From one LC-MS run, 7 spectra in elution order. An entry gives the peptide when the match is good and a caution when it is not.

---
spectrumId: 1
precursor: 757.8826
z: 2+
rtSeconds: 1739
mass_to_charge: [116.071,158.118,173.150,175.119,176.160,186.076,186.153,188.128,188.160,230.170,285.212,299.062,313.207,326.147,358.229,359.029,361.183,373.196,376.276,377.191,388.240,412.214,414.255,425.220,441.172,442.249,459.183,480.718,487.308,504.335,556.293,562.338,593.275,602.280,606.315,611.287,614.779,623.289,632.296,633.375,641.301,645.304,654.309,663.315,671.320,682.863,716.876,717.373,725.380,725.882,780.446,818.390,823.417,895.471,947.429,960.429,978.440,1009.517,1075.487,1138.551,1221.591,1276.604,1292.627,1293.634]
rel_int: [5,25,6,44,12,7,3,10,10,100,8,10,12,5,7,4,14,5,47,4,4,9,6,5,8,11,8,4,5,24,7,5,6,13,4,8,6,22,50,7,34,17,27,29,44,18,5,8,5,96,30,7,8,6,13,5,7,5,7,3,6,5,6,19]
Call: [TMT6plex]-M[Oxidation]ENDFEQK[TMT6plex] (90%)
Chemical formula: C59[13C]8H105N13[15N]2O22S | Backbone bonds with an ion: 7 of 7
Peak annotations: 230.170 cleaved tag; 376.276 y1; 442.249 b2-CH4SO; 487.308 y2-NH3; 504.335 y2; 556.293 b3-CH4SO; 602.280 b3-H2O; 633.375 y3; 671.320 b4-CH4SO; 725.882 parent-CH4SO++; 780.446 y4; 818.390 b5-CH4SO; 895.471 y5; 947.429 b6-CH4SO; 1009.517 y6; 1075.487 b7-CH4SO; 1138.551 y7

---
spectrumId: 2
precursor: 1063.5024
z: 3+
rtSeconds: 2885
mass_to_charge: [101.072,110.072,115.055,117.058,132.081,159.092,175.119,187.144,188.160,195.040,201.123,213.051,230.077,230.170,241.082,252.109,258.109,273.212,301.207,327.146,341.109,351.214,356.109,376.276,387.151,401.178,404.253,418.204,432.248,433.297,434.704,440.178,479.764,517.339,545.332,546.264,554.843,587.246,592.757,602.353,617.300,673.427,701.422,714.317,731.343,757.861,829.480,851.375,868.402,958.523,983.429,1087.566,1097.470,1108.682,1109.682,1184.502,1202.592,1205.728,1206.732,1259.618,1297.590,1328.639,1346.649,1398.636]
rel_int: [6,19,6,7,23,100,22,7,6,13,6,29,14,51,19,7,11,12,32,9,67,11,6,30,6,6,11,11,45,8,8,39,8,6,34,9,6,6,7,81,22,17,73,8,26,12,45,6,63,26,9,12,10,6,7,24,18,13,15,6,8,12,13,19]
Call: [TMT6plex]-AMLGVQEEDGSWSAVTLSNDHNAQNER selected as M+1 (90%)
Chemical formula: C129[13C]4H208N39[15N]O49S | Backbone bonds with an ion: 22 of 26
Peak annotations: 101.072 immonium Q; 110.072 immonium H; 159.092 immonium W; 175.119 y1; 201.123 int. VT; 230.077 int. ND; 230.170 cleaved tag; 252.109 int. HN; 258.109 int. QE; 273.212 a1; 301.207 b1; 387.151 int. QEE; 401.178 y3-NH3; 404.253 a2; 418.204 y3; 432.248 b2; 434.704 y7++; 517.339 a3; 545.332 b3; 546.264 y4; 592.757 y10++; 602.353 b4; 617.300 y5; 673.427 a5; 701.422 b5; 714.317 y6-NH3; 731.343 y6; 829.480 b6; 851.375 y7-NH3; 868.402 y7; 958.523 b7; 983.429 y8; 1087.566 b8; 1097.470 y9; 1184.502 y10; 1202.592 b9; 1259.618 b10; 1297.590 y11; 1328.639 b11-H2O; 1346.649 b11; 1398.636 y12

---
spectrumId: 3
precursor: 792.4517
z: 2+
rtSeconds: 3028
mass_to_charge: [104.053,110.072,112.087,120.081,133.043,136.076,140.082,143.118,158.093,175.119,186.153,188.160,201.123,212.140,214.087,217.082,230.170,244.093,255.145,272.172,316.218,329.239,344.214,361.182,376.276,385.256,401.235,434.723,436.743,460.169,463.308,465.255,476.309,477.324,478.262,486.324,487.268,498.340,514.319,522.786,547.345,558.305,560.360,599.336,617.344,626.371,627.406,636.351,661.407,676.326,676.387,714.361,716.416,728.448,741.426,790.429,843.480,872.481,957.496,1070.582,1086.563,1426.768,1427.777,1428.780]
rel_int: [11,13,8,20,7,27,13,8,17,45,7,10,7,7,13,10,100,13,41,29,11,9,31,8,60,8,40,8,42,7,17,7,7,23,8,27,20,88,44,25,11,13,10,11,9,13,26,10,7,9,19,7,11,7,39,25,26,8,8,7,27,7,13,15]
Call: [TMT6plex]-NGIITDQDLLPR (99%)
Chemical formula: C66[13C]4H119N18[15N]O22 | Backbone bonds with an ion: 10 of 11
Peak annotations: 112.087 immonium R-NH3; 158.093 y1-NH3; 175.119 y1; 217.082 int. TD; 230.170 cleaved tag; 244.093 int. DQ; 255.145 y2-NH3; 272.172 y2; 316.218 a1; 344.214 b1; 385.256 y3; 401.235 b2; 460.169 int. TDQD; 486.324 a3; 498.340 y4; 514.319 b3; 627.406 b4; 728.448 b5; 741.426 y6; 843.480 b6; 957.496 y8; 1070.582 y9; 1086.563 b8

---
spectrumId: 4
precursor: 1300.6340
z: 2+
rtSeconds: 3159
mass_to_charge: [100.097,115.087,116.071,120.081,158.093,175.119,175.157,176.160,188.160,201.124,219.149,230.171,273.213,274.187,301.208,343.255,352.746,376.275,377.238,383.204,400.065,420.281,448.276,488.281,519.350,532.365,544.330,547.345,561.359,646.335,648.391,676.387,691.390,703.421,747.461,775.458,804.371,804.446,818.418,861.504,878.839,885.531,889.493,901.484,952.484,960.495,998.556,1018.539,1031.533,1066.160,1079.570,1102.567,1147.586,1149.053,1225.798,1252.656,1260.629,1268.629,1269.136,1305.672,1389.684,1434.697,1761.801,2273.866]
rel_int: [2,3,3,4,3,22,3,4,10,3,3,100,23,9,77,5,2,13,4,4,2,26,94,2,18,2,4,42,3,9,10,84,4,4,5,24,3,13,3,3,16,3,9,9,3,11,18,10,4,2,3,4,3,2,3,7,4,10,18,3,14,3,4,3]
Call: [TMT6plex]-AFVEVNEEGTEAAAATAGM[Oxidation]MTVR (60%); else [TMT6plex]-AFVEVNEEGTEAAAATAGMM[Oxidation]TVR (40%)
Same sequence; the site is what is uncertain.
Peak annotations, assuming the first: 120.081 immonium F; 158.093 y1-NH3; 175.119 y1; 201.124 int. TV; 230.171 cleaved tag; 273.213 a1; 274.187 y2; 301.208 b1; 420.281 a2; 448.276 b2; 519.350 a3; 547.345 b3; 646.335 y6-CH4SO; 648.391 a4; 676.387 b4; 747.461 a5; 775.458 b5; 818.418 y8-CH4SO; 861.504 a6; 889.493 b6; 960.495 y10-CH4SO; 1018.539 b7; 1031.533 y11-CH4SO; 1102.567 y12-CH4SO; 1147.586 b8; 1268.629 parent-CH4SO++; 1269.136 parent-CH4SO++ isotope; 1389.684 y15-CH4SO; 1434.697 b11; 1761.801 y18-CH4SO

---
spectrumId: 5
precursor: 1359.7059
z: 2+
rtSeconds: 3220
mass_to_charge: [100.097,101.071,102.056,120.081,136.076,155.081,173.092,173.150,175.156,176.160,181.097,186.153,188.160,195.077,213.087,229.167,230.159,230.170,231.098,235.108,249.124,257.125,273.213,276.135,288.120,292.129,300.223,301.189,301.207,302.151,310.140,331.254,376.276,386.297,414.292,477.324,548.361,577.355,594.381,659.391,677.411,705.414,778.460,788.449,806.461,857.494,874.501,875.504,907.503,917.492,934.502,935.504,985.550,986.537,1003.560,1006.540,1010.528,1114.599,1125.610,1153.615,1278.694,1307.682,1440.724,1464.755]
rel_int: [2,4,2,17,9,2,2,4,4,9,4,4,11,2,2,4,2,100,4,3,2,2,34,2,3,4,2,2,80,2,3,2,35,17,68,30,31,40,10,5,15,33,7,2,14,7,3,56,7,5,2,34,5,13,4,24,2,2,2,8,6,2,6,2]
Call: [TMT6plex]-ALYQTEAFTADFQQPTEATK[TMT6plex] (99%)
Chemical formula: C117[13C]8H190N26[15N]2O39 | Backbone bonds with an ion: 15 of 19
Peak annotations: 101.071 immonium Q; 102.056 immonium E; 120.081 immonium F; 136.076 immonium Y; 155.081 int. TA-H2O; 173.092 int. TA; 213.087 int. TE-H2O; 230.170 cleaved tag; 231.098 int. TE; 249.124 int. FT; 257.125 int. QQ; 273.213 a1; 276.135 int. FQ; 288.120 int. TAD; 292.129 int. YQ; 301.207 b1; 376.276 y1; 386.297 a2; 414.292 b2; 477.324 y2; 548.361 y3; 577.355 b3; 659.391 y4-H2O; 705.414 b4; 788.449 b5-H2O; 806.461 b5; 857.494 y6-H2O; 875.504 y6; 907.503 a6; 917.492 b6-H2O; 935.504 b6; 985.550 y7-H2O; 986.537 y7-NH3; 1003.560 y7; 1006.540 b7; 1114.599 y8-NH3; 1125.610 a8; 1153.615 b8; 1278.694 y9; 1307.682 b10-H2O; 1440.724 b11; 1464.755 y11

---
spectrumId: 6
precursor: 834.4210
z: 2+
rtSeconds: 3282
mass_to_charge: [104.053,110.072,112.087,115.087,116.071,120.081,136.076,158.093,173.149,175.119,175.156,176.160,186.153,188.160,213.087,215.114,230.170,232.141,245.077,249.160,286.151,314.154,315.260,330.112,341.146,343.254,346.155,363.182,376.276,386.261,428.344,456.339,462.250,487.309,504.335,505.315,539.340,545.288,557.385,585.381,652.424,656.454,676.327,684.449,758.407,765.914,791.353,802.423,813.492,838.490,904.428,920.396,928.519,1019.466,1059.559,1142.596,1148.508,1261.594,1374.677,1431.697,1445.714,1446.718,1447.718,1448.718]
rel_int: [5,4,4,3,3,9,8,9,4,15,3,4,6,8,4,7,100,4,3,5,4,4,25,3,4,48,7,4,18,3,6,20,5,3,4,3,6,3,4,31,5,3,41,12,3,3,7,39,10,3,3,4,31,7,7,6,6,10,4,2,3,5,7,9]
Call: [TMT6plex]-LIEVEDMM[Oxidation]VMGR (90%); else [TMT6plex]-LIEVEDM[Oxidation]MVMGR (10%)
Same sequence; the site is what is uncertain.
Chemical formula: C67[13C]4H123N16[15N]O22S3 | Backbone bonds with an ion: 11 of 11
Peak annotations, assuming the first: 104.053 immonium M; 112.087 immonium R-NH3; 158.093 y1-NH3; 175.119 y1; 215.114 y2-NH3; 230.170 cleaved tag; 232.141 y2; 315.260 a1; 343.254 b1; 346.155 y3-NH3; 363.182 y3; 428.344 a2; 456.339 b2; 462.250 y4; 545.288 y5-CH4SO; 557.385 a3; 585.381 b3; 656.454 a4; 676.327 y6-CH4SO; 684.449 b4; 791.353 y7-CH4SO; 802.423 parent-CH4SO++; 813.492 b5; 920.396 y8-CH4SO; 928.519 b6; 1019.466 y9-CH4SO; 1059.559 b7; 1142.596 b8-CH4SO; 1148.508 y10-CH4SO; 1261.594 y11-CH4SO

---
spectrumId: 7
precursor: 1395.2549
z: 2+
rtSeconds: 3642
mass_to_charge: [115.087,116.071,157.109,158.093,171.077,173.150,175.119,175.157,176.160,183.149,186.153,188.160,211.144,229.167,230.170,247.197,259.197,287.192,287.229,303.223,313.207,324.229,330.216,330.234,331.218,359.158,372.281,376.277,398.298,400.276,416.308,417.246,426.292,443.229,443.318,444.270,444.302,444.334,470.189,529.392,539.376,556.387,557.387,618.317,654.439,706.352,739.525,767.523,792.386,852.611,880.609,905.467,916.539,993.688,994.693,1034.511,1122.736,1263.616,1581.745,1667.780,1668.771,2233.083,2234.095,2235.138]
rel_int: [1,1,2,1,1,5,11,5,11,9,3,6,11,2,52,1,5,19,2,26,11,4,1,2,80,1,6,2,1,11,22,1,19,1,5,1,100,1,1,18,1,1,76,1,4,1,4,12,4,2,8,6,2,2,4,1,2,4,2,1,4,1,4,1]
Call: [TMT6plex]-TLLPLLLESSTESAAEISSNSLER (99%)
Chemical formula: C117[13C]4H206N29[15N]O44 | Backbone bonds with an ion: 15 of 23
Peak annotations: 157.109 y1-H2O; 158.093 y1-NH3; 175.119 y1; 183.149 int. LP-CO; 211.144 int. LP; 230.170 cleaved tag; 303.223 a1; 324.229 int. LLP; 331.218 b1; 359.158 int. ESAA; 416.308 a2; 417.246 y3; 426.292 b2-H2O; 444.302 b2; 529.392 a3; 539.376 b3-H2O; 557.387 b3; 618.317 y5; 654.439 b4; 739.525 a5; 767.523 b5; 792.386 y7; 852.611 a6; 880.609 b6; 905.467 y8; 993.688 b7; 1034.511 y9; 1122.736 b8; 1263.616 y12; 1667.780 y16

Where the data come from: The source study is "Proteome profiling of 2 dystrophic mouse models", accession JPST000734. Source species: Mus musculus. Recorded for this sample: strain: C57BL/6 background; material: tibialis anterior muscle; health: mixed: healthy and Duchenne muscular dystrophy models; time: 16 weeks of age; multiplexed genotypes: wild type, mdx, mdx52 (3 mice each); fraction: IEF fraction 26. Digestion protease: trypsin. Recorded with HCD fragmentation (instrument: Q Exactive).